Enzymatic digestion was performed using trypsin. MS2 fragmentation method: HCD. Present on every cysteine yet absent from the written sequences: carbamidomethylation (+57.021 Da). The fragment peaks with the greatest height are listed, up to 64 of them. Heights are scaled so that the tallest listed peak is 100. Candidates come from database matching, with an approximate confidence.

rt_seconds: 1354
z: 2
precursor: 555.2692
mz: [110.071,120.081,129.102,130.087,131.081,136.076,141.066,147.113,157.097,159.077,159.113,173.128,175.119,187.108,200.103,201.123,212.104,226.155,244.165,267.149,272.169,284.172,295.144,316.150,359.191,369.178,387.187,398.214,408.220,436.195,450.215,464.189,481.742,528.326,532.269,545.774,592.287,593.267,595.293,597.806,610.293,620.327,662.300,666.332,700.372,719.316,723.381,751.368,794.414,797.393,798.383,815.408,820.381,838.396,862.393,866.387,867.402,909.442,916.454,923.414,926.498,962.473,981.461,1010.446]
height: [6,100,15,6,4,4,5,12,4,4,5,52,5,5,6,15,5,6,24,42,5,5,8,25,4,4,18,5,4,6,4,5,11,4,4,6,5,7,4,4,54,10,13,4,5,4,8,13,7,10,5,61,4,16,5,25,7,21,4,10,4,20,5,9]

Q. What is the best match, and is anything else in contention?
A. FFS(fo)GDRGAPK
ID confidence: 0.90

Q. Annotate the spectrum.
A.
120.08	imm. F
129.10	y1-H2O
130.09	y1-NH3
147.11	y1
226.16	y2-H2O
244.17	y2
267.15	a2
295.14	b2
481.74	y9++
528.33	y5
700.37	y7
797.39	y8-H2O
798.38	y8-NH3
815.41	y8
866.39	b8
962.47	y9

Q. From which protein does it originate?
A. Myelin basic protein (Mbp, P04370, Mus musculus), residues 176 to 185.

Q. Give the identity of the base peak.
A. What appears at m/z 120.081 is imm. F, namely the immonium ion of phenylalanine.